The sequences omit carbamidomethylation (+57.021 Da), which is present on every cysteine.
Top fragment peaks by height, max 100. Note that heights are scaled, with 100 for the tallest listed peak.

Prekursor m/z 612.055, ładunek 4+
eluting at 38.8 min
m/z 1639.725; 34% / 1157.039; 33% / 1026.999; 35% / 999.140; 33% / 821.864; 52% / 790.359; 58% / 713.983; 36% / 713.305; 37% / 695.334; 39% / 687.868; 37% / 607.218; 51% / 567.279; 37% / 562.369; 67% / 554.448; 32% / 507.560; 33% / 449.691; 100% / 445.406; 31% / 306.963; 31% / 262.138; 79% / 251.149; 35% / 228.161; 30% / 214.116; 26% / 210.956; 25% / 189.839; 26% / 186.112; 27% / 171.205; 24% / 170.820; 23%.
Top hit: LHVVLPGSPNRGM(ox)FGGDGAYGEAK
How sure: 0.90
Calculated monoisotopic mass: 2444.1907 Da
Intensity explained: 25%
Cleavages seen: 6 of 23
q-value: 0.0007
Source protein: Fatty acid synthase (MSMEI_4637, I7GCU8)
Location: 2287-2310
Taxon: Mycolicibacterium smegmatis
Observed mass: 2444.191 Da
Matched peaks: y5 (567.279), y7 (695.334), y16²⁺ (821.864), b2 (251.149), b5 (562.369), b13²⁺ (687.868)

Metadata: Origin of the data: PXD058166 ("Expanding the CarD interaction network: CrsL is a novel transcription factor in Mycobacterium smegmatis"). The sample derives from Mycolicibacterium smegmatis. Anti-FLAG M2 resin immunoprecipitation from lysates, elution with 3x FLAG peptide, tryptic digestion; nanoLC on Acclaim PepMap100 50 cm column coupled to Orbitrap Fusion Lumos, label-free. Sample conditions: material: cells; genotype: wild type (untagged); time: exponential phase (6 h); medium: Middlebrook 7H9 with 0.2% glycerol and 0.05% Tween 80; extract: anti-FLAG immunoprecipitation eluate. The peptides come from proteins digested with trypsin. The spectra come from Orbitrap Fusion Lumos, and fragmentation was by HCD.